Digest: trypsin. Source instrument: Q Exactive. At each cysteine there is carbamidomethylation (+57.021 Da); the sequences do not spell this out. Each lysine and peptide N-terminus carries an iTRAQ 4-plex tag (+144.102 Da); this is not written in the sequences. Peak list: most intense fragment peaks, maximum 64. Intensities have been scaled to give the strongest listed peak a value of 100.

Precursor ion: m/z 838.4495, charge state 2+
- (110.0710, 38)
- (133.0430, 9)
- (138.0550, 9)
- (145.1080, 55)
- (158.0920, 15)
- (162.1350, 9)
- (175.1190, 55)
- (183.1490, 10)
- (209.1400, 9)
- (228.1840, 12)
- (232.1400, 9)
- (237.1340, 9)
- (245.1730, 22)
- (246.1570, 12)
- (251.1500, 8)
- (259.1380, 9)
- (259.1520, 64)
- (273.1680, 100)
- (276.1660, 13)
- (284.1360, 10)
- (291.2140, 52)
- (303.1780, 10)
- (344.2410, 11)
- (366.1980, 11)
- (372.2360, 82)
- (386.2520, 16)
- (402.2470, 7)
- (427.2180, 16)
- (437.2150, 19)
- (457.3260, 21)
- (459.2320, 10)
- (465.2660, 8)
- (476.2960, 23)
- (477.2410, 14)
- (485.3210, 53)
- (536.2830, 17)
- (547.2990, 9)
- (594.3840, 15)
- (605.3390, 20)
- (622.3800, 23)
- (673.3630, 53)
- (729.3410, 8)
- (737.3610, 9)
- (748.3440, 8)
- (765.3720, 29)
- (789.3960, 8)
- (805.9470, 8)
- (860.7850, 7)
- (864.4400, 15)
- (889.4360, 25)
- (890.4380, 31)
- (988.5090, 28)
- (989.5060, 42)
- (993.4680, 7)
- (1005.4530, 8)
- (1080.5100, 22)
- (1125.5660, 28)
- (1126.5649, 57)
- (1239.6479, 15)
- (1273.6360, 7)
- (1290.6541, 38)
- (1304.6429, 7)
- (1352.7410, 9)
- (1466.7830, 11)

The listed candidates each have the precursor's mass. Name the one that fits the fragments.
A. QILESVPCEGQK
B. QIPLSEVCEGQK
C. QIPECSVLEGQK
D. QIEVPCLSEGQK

Candidate B.

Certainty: 0.99
Interpreted peaks: imm. C(cam) (133.0430) | whole tag (145.1080) | a1 (245.1730) | b1 (273.1680) | y1 (291.2140) | b2 (386.2520) | y2-NH3 (402.2470) | int(PLSE) (427.2180) | y3 (476.2960) | y4 (605.3390) | y5-NH3 (748.3440) | y5 (765.3720) | y6 (864.4400) | y7 (993.4680) | y8 (1080.5100) | y10-NH3 (1273.6360) | y10 (1290.6541)